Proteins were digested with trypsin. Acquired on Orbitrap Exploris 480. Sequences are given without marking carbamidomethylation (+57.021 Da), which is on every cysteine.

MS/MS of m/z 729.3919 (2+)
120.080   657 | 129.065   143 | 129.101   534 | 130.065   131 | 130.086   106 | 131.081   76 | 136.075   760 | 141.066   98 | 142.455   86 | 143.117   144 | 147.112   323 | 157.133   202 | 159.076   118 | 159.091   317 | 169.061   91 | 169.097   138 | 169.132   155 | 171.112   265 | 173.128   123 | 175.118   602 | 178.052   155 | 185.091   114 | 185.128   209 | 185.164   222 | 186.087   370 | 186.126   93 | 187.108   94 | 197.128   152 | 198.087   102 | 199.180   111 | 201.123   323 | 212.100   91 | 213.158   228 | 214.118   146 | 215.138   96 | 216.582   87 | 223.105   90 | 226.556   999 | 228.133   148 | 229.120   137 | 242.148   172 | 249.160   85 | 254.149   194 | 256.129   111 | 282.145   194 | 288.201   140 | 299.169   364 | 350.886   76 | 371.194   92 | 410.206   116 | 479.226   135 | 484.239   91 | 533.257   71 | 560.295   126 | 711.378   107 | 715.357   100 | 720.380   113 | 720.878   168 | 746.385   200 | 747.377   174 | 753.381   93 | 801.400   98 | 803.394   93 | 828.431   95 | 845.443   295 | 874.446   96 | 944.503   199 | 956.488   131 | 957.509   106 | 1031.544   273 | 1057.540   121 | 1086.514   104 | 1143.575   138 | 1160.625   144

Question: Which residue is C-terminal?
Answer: Lysine (K).

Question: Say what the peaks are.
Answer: 147.112 -> y1, 560.295 -> y5, 746.385 -> y6, 845.443 -> y7, 944.503 -> y8, 1031.544 -> y9, 186.087 -> b2, 299.169 -> b3, 129.101 -> y1-H2O, 130.086 -> y1-NH3, 828.431 -> y7-NH3, 169.061 -> b2-NH3, 282.145 -> b3-NH3, 410.206 -> b4-NH3, 720.380 -> precursor-H2O^2+, 720.878 -> precursor-NH3^2+, 159.091 -> W immonium

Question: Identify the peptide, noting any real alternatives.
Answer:
* QGLQSVVWNEAVK (near certain, 99%)

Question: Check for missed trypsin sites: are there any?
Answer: No site was missed.

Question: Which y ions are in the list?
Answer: y1, y5, y6, y7, y8 and y9.